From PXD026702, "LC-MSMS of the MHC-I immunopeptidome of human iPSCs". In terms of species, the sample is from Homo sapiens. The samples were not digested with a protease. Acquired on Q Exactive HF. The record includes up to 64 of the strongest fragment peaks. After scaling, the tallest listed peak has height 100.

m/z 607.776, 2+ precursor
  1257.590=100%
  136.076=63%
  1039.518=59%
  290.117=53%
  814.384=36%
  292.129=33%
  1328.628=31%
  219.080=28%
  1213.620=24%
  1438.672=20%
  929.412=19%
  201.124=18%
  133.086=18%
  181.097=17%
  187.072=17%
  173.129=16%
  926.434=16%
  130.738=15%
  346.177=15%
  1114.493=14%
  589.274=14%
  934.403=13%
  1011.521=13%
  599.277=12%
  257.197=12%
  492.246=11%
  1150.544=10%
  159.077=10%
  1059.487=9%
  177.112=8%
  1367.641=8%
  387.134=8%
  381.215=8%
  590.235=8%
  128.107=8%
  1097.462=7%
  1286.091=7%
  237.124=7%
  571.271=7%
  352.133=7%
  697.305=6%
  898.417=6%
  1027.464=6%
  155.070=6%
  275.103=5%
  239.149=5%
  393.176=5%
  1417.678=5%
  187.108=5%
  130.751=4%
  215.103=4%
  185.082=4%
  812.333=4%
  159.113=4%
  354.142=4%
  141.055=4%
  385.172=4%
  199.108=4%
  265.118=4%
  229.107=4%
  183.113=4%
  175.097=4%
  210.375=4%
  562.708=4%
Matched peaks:
589.274: y5
814.384: y7 +PQ
929.412: y8 +D
187.072: b2 +DA
934.403: b9
1097.462: b10 +Y
159.077: a2
136.076: immonium Y
Possible identities:
#1 DAVDPQHNGYV (very strong, 99%)
Modified residues: none
Matched intensity: 20%
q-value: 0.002
Protein match: Serine/threonine-protein kinase SIK2 (SIK2, Q9H0K1)
Location: 913-923
Organism: Homo sapiens
Measured neutral mass: 1213.537 Da